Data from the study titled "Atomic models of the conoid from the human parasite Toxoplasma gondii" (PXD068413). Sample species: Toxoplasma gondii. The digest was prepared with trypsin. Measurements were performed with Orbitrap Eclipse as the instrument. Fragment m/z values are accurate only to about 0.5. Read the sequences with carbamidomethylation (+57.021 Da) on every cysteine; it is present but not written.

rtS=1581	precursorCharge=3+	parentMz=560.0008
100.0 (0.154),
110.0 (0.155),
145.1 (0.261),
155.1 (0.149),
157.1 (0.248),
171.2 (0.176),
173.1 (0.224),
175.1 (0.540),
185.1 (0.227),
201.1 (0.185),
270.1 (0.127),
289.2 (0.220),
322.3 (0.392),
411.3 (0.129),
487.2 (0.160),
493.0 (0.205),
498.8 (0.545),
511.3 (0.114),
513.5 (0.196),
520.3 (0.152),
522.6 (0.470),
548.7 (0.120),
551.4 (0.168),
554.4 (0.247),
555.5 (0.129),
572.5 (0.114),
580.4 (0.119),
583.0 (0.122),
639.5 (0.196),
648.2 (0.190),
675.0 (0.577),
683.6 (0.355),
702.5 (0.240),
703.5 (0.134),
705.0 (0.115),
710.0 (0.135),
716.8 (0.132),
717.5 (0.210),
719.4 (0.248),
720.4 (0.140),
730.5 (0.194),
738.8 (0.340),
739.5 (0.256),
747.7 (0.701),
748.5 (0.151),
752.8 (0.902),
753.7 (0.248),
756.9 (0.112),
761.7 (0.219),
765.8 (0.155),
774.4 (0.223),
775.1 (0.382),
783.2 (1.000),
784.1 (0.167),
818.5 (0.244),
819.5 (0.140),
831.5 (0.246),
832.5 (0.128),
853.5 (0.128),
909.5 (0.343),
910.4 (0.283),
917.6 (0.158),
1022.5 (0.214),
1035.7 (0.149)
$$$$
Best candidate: IAQALRPVGEAAAVRR, 99%
Elemental formula: C72H128N26O20
Theoretical neutral mass: 1676.9798 Da
Precursor error: +0.4 ppm
Matched intensity: 39%
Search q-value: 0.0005
Neutral mass: 1676.981 Da
Stretches of unproven order: L5-R6, P7-E10, A12-R15
Fragment assignments:
m/z 175.1: y1
m/z 185.1: b2
m/z 322.3: y6^2
m/z 498.8: y14^3
m/z 513.5: y10^2
m/z 522.6: y15^3
m/z 572.5: y5
m/z 648.2: y12^2
m/z 683.6: y13^2
m/z 747.7: y14^2
m/z 752.8: b15^2
m/z 783.2: y15^2
m/z 831.5: b8-H2O
m/z 832.5: b8-H2O 13C
m/z 1035.7: b10